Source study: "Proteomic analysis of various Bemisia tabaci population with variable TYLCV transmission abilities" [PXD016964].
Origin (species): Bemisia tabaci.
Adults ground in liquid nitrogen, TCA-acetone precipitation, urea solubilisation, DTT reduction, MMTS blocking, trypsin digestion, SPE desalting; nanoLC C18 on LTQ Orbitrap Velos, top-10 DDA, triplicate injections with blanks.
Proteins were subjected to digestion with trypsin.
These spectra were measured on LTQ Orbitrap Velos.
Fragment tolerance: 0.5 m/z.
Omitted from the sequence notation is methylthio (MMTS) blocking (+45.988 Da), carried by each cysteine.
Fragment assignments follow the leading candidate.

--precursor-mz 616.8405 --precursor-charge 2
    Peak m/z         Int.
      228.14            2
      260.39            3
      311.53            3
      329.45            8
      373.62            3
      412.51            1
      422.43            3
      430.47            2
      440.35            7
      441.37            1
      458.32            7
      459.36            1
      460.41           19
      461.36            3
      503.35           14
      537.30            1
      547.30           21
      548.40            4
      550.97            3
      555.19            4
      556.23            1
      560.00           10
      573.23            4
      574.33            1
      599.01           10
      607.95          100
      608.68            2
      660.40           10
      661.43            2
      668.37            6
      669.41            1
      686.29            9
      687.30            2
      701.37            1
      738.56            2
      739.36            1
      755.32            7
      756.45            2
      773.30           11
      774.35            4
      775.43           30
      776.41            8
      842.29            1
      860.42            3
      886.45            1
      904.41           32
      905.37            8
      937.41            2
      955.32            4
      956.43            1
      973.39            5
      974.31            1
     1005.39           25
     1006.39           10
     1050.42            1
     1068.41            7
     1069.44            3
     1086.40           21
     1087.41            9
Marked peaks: y4 (460.41) | y5 +S (547.30) | y6 +L (660.40) | y7 +D (775.43) | y8 +E (904.41) | y9 +T (1005.39) | y9++ (503.35) | y10++ +L (560.00) | b3 +GGL (228.14) | b5 +TE (458.32) | b6 +D (573.23) | b7 +L (686.29) | b8 +S (773.30) | b9 +S (860.42) | b10 +L (973.39) | b11 +I (1086.40) | y8-H2O (886.45) | b6-H2O (555.19) | b7-H2O (668.37) | b8-H2O (755.32) | precursor-H2O++ (607.95) | b5 M+1 (459.36) | y4 M+1 (461.36) | y5 M+1 (548.40) | b6-H2O M+1 (556.23) | b6 M+1 (574.33) | y6 M+1 (661.43) | b7-H2O M+1 (669.41) | b7 M+1 (687.30) | b8-H2O M+1 (756.45) | b8 M+1 (774.35) | y7 M+1 (776.41) | y8 M+1 (905.37) | b10 M+1 (974.31) | y9 M+1 (1006.39) | b11 M+1 (1087.41)
Shortlist:
1. GGLTEDLSSLIK (prob. 99%)
PTMs: none | Elemental formula: C53H93N13O20 | Calculated monoisotopic mass: 1231.6660 Da | Precursor mass error: +0.4 ppm | Explained intensity: 85% | Residues the ladder does not order: none